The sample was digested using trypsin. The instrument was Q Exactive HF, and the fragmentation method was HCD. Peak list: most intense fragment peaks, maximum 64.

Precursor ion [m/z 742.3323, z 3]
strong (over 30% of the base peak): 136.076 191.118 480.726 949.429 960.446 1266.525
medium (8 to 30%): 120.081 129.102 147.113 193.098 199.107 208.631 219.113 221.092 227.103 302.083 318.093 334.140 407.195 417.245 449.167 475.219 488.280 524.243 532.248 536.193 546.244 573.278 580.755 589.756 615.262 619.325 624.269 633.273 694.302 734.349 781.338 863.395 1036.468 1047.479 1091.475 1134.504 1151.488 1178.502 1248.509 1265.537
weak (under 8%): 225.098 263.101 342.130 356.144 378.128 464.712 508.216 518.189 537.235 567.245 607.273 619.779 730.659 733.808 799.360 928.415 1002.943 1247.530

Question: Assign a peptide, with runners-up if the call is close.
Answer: GYSHKPEEYSSPEDMANGVK (confidence 99%)

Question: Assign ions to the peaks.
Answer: 129.102 = y1-H2O+ | 136.076 = imm(Y) | 147.113 = y1+ | 193.098 = a2+ | 199.107 = internal PE-CO | 221.092 = b2+ | 225.098 = internal SH | 227.103 = internal PE | 342.130 = internal PED | 356.144 = internal PEE | 417.245 = y4+ | 464.712 = b8++ | 480.726 = y9++ | 488.280 = y5+ | 524.243 = y10++ | 537.235 = b9-H2O++ | 546.244 = b9++ | 573.278 = b5+ | 580.755 = b10-H2O++ | 589.756 = b10++ | 619.325 = y6+ | 624.269 = b11-H2O++ | 633.273 = b11++ | 734.349 = y7+ | 799.360 = b7+ | 863.395 = y8+ | 928.415 = b8+ | 960.446 = y9+ | 1002.943 = y18++ | 1047.479 = y10+ | 1091.475 = b9+ | 1134.504 = y11+ | 1178.502 = b10+ | 1247.530 = b11-H2O+ | 1248.509 = b11-NH3+ | 1265.537 = b11+
Another precursor seems to contribute: AFDDSPASSAEMEK [z=2] - 219.113 = b2+ | 334.140 = b3+ | 407.195 = y3+ | 449.167 = b4+ | 607.273 = y5+ | 694.302 = y6+ | 781.338 = y7+ | 949.429 = y9+ | 1151.488 = y11+